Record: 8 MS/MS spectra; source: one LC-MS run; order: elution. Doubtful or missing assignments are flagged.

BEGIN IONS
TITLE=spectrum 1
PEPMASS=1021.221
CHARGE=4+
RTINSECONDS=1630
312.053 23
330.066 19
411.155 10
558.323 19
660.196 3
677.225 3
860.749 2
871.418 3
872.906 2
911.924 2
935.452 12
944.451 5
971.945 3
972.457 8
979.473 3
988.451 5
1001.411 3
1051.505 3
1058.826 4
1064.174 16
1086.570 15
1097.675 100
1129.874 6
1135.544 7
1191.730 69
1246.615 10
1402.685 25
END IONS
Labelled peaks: no ion series assigned
Possible sequences: not identified

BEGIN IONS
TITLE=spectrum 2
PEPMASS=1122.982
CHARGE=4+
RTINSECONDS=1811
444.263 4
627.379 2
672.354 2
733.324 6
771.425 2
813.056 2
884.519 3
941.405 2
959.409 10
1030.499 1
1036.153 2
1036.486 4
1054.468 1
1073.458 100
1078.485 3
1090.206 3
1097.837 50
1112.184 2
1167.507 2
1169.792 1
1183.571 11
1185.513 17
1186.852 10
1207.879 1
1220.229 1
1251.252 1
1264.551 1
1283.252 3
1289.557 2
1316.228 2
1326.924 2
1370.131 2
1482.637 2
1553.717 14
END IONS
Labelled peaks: no ion series assigned
Possible sequences: none found

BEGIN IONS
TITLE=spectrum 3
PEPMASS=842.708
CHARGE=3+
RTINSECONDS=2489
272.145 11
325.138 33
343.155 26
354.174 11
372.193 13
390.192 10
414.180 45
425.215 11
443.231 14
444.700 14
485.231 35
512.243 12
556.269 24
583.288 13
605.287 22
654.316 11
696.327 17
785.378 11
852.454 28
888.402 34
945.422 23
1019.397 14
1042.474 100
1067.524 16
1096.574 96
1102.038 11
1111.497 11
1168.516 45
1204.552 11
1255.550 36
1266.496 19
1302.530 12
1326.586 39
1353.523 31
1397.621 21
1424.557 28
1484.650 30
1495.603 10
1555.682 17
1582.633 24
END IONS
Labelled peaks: no ion series assigned
Possible sequences: none found

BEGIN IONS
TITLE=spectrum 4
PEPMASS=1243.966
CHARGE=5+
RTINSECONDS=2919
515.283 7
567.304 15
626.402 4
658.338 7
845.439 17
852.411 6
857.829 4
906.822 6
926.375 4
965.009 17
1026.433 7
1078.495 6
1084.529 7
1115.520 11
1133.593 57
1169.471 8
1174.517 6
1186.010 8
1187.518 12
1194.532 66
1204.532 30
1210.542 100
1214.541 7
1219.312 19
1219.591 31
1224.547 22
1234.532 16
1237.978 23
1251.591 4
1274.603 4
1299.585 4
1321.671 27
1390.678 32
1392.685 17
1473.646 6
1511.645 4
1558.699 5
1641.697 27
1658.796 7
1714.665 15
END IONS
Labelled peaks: no ion series assigned
Possible sequences: unassigned

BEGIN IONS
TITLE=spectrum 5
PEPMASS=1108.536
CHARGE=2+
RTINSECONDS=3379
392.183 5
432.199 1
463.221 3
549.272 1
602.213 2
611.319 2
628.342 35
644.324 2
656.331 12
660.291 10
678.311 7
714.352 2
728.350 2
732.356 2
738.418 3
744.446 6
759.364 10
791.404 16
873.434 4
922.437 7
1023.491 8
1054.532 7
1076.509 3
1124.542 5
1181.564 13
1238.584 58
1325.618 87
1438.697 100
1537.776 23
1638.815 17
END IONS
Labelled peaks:
628.342	y(6)
791.404	y(7) +Y
922.437	y(8) +M
1023.491	y(9) +T
1124.542	y(10) +T
1181.564	y(11) +G
1238.584	y(12) +G
1325.618	y(13) +S
1438.697	y(14) +L
1537.776	y(15) +V
1638.815	y(16) +T
392.183	b(3) +DLY
463.221	b(4) +A
678.311	b(6) +NT
611.319	y(6)-17
759.364	b(7)-18
873.434	b(8)-17
Possible sequences:
1) DLYANTVLSGGTTMYPGIADR isolated at M+1 0.90

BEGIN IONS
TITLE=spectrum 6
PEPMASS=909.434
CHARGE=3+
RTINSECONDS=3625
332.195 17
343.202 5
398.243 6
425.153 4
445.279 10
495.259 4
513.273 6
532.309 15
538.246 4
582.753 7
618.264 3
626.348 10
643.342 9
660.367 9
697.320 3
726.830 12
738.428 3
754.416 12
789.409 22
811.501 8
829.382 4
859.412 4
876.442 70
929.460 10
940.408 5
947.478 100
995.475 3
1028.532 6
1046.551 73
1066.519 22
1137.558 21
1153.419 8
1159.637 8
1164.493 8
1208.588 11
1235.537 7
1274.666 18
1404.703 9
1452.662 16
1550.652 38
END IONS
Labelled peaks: no ion series assigned
Possible sequences: no peptide assigned

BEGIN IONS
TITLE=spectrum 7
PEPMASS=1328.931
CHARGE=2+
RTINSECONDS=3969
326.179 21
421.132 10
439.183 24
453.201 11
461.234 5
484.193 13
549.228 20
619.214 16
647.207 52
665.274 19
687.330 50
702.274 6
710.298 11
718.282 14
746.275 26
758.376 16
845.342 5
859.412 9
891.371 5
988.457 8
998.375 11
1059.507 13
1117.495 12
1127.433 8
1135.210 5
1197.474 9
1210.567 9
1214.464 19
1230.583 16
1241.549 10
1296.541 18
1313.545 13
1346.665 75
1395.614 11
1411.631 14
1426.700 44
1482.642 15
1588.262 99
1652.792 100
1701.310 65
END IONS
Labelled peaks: no ion series assigned
Possible sequences: unknown

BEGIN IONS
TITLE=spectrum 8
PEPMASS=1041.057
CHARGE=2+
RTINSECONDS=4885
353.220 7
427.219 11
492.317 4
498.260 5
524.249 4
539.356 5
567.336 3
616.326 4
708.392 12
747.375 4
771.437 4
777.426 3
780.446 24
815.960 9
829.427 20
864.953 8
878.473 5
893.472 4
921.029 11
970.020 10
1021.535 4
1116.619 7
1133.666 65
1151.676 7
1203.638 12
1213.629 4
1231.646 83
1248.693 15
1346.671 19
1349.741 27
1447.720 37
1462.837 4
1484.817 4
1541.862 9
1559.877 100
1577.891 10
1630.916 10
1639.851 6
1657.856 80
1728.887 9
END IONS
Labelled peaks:
1657.856	y(11)
829.427	y(11)^2+
1728.887	y(12) +A
864.953	y(12)^2+
353.220	b(4)
708.392	b(7) +AFH
498.260	b(9)^2+ +TW
747.375	y(10)-17^2+
1639.851	y(11)-18
Possible sequences:
1) ALPAAFHTWNRLWRWR 0.65

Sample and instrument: Taxon: Homo sapiens. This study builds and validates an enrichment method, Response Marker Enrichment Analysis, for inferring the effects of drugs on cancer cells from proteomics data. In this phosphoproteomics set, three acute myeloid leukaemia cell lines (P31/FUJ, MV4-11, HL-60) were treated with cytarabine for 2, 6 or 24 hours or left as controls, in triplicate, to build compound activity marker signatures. Recorded for this sample: strain: P31/FUJ; material: acute myeloid leukaemia cell line cells; health: acute myeloid leukaemia; treatment: cytarabine; dose: 2 µM; time: 24 h; extract: phosphopeptide enrichment (TiO2). The digestion used trypsin. Which instrument? Q Exactive.